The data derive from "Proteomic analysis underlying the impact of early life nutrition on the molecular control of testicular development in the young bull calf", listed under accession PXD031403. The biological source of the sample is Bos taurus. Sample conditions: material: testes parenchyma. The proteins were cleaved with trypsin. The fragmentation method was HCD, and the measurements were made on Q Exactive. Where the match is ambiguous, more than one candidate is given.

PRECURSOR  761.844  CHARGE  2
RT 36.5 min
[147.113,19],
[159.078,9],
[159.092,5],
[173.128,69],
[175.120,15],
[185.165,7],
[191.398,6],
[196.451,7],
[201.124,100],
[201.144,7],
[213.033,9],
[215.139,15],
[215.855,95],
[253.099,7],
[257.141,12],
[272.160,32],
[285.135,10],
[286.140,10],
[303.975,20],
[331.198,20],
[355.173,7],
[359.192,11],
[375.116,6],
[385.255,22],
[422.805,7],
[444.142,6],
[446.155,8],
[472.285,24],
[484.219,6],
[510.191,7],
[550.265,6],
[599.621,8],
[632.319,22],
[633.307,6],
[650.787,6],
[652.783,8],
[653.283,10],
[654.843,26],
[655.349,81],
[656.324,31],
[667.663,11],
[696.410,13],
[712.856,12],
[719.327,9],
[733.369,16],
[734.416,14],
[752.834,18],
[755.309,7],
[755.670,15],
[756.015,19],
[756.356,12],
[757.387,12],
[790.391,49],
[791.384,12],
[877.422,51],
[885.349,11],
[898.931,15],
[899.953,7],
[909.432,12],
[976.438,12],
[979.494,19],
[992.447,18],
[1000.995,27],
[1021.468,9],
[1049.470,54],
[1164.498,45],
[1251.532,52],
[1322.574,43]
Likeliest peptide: SLASDGDSGTC[Carbamidomethyl]SPLR
Confidence: 99%
Other possibilities: none
Elemental formula: C59H99N19O26S; Monoisotopic mass: 1521.6729 Da; Matched intensity: 50%; Bonds covered: 12 of 14; Taxon: Bos taurus; Precursor neutral mass: 1521.673 Da; Cleavage: one end was not made by the enzyme; Residues whose order the peaks leave open: S1-L2, P13-L14
Matched peaks: internal-AS at 159.078; a2 at 173.128; y1 at 175.120; b2 at 201.124; b3 at 272.160; a4 at 331.198; b4 at 359.192; internal-SDGD at 375.116; y3 at 385.255; y4 at 472.285; y5 at 632.319; y13-H2O^2 at 652.783; y13-NH3^2 at 653.283; y6 at 733.369; precursor-H2O^2 at 752.834; y7 at 790.391; y8 at 877.422; y9 at 992.447; y10 at 1049.470; y11 at 1164.498; y12 at 1251.532; y13 at 1322.574